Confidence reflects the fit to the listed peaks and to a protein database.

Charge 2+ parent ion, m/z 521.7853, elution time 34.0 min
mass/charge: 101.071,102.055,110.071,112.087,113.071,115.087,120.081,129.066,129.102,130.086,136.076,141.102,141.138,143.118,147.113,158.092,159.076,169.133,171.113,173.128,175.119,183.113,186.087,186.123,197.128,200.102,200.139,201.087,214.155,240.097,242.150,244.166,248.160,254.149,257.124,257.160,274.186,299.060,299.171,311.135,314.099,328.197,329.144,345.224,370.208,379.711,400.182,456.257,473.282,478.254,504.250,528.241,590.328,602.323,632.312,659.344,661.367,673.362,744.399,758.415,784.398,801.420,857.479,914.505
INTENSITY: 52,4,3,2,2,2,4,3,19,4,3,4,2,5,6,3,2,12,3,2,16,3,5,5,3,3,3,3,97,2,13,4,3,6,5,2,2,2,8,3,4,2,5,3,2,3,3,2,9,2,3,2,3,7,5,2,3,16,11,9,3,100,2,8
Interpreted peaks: 175.119 y1+; 274.186 y2+; 345.224 y3+; 473.282 y4+; 602.323 y5+; 673.362 y6+; 744.399 y7+; 801.420 y8+; 914.505 y9+; 129.066 b1+; 242.150 b2+; 299.171 b3+; 370.208 b4+; 158.092 y1-NH3+; 257.160 y2-NH3+; 328.197 y3-NH3+; 456.257 y4-NH3+; 784.398 y8-NH3+; 101.071 a1+; 214.155 a2+; 143.118 LG-CO internal; 171.113 LG internal; 200.102 QA internal; 201.087 AE internal; 311.135 AEQ-H2O internal; 329.144 AEQ internal; 400.182 AAEQ internal; 102.055 immonium E; 112.087 immonium R-NH3
Candidate: (+57.02)-ALGAAEQAVR (confidence 85%)
Mods: carbamidomethylation on the N-terminus
Precursor mass error: -0.6 ppm
Share of listed intensity explained: 73%
Bond coverage: 9 of 9
From protein: Uncharacterized protein (D9Q98_008985, A0A9D4TGZ0)
Residues: 137-146
Neutral mass: 1041.556 Da
Order not shown by the fragments: none

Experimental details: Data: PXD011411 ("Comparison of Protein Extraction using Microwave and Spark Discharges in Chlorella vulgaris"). Sample: Chlorella vulgaris. For digestion, trypsin was used. For these measurements the instrument was Q Exactive and fragmentation was done by HCD.